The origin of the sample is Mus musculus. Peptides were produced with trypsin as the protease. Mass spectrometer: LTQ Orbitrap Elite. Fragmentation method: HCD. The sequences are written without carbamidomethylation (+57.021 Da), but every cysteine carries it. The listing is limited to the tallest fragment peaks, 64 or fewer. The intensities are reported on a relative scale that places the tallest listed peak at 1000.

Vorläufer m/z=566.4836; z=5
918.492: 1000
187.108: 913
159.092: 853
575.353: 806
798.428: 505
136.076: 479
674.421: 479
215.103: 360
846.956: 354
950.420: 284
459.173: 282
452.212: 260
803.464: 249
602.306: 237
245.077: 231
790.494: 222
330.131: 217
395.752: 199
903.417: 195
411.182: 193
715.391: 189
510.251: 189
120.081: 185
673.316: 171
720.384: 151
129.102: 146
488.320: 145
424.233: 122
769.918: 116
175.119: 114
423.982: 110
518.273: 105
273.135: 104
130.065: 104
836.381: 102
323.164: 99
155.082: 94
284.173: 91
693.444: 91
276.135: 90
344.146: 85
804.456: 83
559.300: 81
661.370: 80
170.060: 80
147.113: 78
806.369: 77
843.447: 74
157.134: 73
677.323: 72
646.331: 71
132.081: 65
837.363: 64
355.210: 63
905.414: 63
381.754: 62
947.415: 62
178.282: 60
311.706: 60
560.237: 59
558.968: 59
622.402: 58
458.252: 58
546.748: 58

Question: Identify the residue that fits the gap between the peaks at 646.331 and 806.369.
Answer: Observed difference: 160.038. Matching residue: cysteine (C) with carbamidomethylation. Residue mass: 160.031.

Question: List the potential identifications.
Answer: LCHVYYNWPGVIRVPAPCQYAHK (99%)

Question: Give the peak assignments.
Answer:
129.10	y(1)-18
136.08	imm. Y
147.11	y(1)
159.09	imm. W
284.17	y(2)
355.21	y(3)
411.18	b(3)
452.21	y(7)(2+)
510.25	b(4)
518.27	y(4)
560.24	b(8)-17(2+)
622.40	internal-PGVIRV
646.33	y(5)
673.32	b(5)
720.38	y(12)(2+)
769.92	y(13)(2+)
798.43	y(14)(2+)
806.37	y(6)
836.38	b(6)
846.96	y(15)(2+)
903.42	y(7)
950.42	b(7)

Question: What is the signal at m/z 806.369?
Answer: Peak at m/z 806.369, assigned y(6): the last 6 residues (CQYAHK), charge 1+.

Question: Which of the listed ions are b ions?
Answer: b3, b4, b5, b6 and b7.

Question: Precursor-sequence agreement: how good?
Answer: m/z (calc) = 566.4841; error = -0.8 ppm.

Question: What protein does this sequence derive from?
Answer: Piwi-like protein 1 (Piwil1, Q9JMB7), residues 816 to 838.